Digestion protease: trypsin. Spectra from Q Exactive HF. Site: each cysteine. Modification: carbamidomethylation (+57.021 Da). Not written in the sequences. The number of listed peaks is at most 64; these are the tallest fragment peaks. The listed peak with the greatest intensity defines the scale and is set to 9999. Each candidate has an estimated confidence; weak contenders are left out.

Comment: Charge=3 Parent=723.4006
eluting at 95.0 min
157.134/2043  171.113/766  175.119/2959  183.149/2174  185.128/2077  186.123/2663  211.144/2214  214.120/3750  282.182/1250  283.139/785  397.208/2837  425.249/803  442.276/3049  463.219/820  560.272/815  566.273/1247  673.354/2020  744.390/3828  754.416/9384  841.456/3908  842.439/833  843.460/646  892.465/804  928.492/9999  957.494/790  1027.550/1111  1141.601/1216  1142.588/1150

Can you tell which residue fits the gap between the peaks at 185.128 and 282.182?
With a residue mass of 97.053, proline (P) matches the gap of 97.054.

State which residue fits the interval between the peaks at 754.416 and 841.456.
Spacing 87.040 -> serine (S), residue mass 87.032.

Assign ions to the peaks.
y(1) (175.119); y(4) (442.276); y(7) (754.416); y(8) (841.456); y(9) (928.492); y(10) (1027.550); y(11) (1141.601); b(2) (185.128); b(3) (282.182); b(7) (744.390); y(4)-NH3 (425.249); a(2) (157.134); internal AV (171.113); internal PL-CO (183.149); internal VN-CO (186.123); internal PL (211.144); internal VN (214.120); internal PLAD (397.208); internal LADY (463.219); internal PLADY (560.272); internal PLADYL (673.354)

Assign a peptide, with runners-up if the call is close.
LAPLADYLAVNVSSPNTPGLR (fairly high)